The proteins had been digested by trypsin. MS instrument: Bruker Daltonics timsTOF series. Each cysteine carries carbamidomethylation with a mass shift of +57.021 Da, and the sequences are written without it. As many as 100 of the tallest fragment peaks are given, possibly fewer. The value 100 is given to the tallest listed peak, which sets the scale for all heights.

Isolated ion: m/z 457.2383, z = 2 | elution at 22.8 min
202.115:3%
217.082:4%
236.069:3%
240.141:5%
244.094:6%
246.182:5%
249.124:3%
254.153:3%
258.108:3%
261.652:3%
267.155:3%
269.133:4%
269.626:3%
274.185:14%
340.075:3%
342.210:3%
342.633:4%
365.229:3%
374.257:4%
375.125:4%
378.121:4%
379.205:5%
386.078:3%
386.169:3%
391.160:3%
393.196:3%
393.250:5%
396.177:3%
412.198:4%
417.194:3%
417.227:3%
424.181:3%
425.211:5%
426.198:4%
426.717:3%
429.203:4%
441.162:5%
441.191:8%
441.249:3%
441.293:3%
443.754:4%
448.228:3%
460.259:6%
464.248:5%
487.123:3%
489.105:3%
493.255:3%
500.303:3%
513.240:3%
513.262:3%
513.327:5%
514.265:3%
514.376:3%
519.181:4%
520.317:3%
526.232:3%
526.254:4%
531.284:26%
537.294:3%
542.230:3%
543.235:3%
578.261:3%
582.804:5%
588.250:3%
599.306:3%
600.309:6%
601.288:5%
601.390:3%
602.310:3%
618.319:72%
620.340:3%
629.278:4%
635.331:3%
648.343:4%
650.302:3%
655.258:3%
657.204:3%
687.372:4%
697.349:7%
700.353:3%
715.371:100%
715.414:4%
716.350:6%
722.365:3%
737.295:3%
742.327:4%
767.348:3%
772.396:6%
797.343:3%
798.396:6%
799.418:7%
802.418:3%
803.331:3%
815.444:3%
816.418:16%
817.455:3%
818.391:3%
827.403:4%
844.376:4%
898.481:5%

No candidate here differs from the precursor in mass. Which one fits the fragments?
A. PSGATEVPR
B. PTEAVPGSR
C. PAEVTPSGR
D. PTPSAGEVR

The answer is D, PTPSAGEVR. Matched b and y ions stand at 2 for A, 2 for B, 1 for C and 5 for D.

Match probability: 0.99
Annotation:
715.371: y7
618.319: y6
531.284: y5
816.418: y8
274.185: y2
697.349: y7-H2O
600.309: y6-H2O
798.396: y8-H2O
601.288: y6-NH3
514.265: y5-NH3
258.108: int. AGE
448.228: prec-H2O++